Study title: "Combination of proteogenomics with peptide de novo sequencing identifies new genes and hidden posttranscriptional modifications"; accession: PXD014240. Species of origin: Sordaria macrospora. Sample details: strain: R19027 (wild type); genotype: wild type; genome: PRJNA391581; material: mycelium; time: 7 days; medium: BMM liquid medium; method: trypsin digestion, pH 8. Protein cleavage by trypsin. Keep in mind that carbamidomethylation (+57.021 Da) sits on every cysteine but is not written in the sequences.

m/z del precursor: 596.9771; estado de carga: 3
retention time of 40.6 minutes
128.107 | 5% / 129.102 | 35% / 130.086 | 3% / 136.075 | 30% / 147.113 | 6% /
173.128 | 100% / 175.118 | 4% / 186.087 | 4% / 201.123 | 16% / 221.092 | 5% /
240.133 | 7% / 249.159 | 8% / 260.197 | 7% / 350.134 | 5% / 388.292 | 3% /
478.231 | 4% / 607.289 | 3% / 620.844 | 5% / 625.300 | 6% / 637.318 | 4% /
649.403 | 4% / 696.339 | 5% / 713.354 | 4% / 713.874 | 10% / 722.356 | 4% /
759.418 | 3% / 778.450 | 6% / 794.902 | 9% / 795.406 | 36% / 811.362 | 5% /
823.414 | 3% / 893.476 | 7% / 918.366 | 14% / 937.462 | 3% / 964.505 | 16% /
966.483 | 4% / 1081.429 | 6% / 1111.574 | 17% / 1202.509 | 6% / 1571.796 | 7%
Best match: SIYGEKFADENFKLK (99%)
Modified residues: none
Formula: C83H125N19O25
Precursor error: +0.0 ppm
Cleavages seen: 9 of 14
Protein's organism: Sordaria macrospora
What each peak is: 129.102 y1-18, 130.086 y1-17, 136.075 Y immonium, 147.113 y1, 173.128 a2, 201.123 b2, 221.092 internal YG, 260.197 y2, 350.134 internal YGE, 388.292 y3, 478.231 internal YGEK, 649.403 y5, 778.450 y6, 794.902 y13(2+), 893.476 y7, 964.505 y8, 1111.574 y9